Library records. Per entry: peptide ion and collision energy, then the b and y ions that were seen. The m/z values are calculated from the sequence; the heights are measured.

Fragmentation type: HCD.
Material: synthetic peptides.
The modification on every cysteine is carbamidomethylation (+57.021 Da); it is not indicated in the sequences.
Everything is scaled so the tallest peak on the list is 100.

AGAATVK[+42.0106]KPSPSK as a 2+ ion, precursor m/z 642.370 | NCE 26
129.066|5% b2
147.113|7% y1
200.103|41% b3
271.140|29% b4
331.198|36% y3
372.188|15% b5
471.256|13% b6
507.303|46% y9(2+)
515.282|58% y5
542.822|61% y10(2+)
578.340|33% y11(2+)
606.851|30% y12(2+)
641.362|22% b7
643.377|40% y6
769.457|14% b8
813.483|100% y7
912.551|66% y8
953.541|20% b10
1013.599|71% y9
1084.636|6% y10
1137.626|8% b12

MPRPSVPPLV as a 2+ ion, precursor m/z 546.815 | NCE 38
118.086|3% y1
229.101|1% b2
231.170|3% y2
328.223|11% y3
334.681|3% b6(2+)
383.207|11% b7(2+)
385.202|4% b3
425.276|27% y4
431.734|4% b8(2+)
482.254|1% b4
569.286|11% b5
668.355|100% b6
765.408|2% b7
961.583|3% y9
975.544|4% b9

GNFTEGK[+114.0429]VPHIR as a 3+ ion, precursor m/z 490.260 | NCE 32
172.072|19% b2
175.119|9% y1
261.661|7% y4(2+)
288.203|5% y2
311.195|1% y5(2+)
319.140|4% b3
420.188|1% b4
425.262|6% y3
432.264|5% y6(2+)
460.775|15% y7(2+)
522.315|100% y4
525.296|9% y8(2+)
575.820|12% y9(2+)
621.383|22% y5
649.354|4% y10(2+)
863.521|3% y6
920.542|12% y7
1049.585|3% y8

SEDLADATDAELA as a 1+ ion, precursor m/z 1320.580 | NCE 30
217.082|20% b2
332.109|100% b3
445.193|32% b4
516.230|38% b5
631.257|53% b6
702.294|46% b7
803.342|20% b8
918.369|19% b9
989.406|21% b10
1118.448|11% b11

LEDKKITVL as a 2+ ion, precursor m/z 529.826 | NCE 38
132.102|78% y1
231.170|56% y2
243.134|100% b2
332.218|4% y3
351.250|3% y6(2+)
358.161|29% b3
364.221|3% b6(2+)
408.763|11% y7(2+)
414.745|9% b7(2+)
445.302|1% y4
464.279|34% b8(2+)
473.284|20% y8(2+)
486.256|19% b4
573.397|19% y5
614.351|79% b5
701.492|15% y6
727.435|37% b6
816.519|24% y7
828.483|30% b7
927.551|13% b8
945.562|13% y8

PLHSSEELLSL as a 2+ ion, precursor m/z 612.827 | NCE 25
132.102|13% y1
219.134|100% y2
332.218|12% y3
348.203|2% b3
390.680|5% b7(2+)
435.235|2% b4
445.302|2% y4
447.222|49% b8(2+)
503.764|36% b9(2+)
547.280|44% b10(2+)
651.310|4% b6
780.352|25% b7
893.436|96% b8
1006.520|92% b9
1093.552|11% b10